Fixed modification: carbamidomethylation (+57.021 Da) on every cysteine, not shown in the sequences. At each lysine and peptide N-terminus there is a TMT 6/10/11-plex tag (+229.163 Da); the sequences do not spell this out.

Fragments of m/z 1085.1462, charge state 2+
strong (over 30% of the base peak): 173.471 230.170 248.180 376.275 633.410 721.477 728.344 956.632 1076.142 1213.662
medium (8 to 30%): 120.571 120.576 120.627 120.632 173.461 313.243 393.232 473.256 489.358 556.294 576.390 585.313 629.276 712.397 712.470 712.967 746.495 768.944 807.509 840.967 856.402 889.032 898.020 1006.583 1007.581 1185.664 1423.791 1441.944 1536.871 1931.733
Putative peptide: YYGDQKPLIGSIK - almost certain
Chemical formula: C93[13C]12H168N19[15N]3O26; Theoretical neutral mass: 2168.2814 Da; Precursor error: -1.6 ppm; Intensity explained: 70%; Backbone bonds with an ion: 10 of 12; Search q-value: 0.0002; Protein match: Neutral ceramidase (CTHT_0041230, G0SA72); Position in protein: 727-739; Organism: Chaetomium thermophilum; Neutral mass: 2168.278 Da; Residues the ladder does not order: G3-D4, P7-L8
Peak identities:
956.632,y7
721.477,y9++
230.170,tag ion
376.275,y1
728.344,b4
1213.662,b6
633.410,y4
1076.142,p-H2O++
1441.944,y9
889.032,y12++
1185.664,a6
393.232,b1
768.944,b9++
1536.871,b9
489.358,y2
712.967,y9-NH3++
746.495,y5
556.294,b2
840.967,b11++
856.402,b5
1423.791,b8
576.390,y3
712.397,b8++
712.470,y9-H2O++
807.509,y11++

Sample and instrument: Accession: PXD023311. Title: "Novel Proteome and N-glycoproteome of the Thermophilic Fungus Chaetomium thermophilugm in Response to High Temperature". Biological source: Thermochaetoides thermophila. Conditions of this sample: strain: CGMCC 3.17990; material: mycelium; medium: CCM medium; time: 3 days growth; temperature: 30, 50 and 55 °C mixed in one TMT set; fraction: 3. Proteins were subjected to digestion with trypsin. Run on Q Exactive Plus, fragmented with HCD.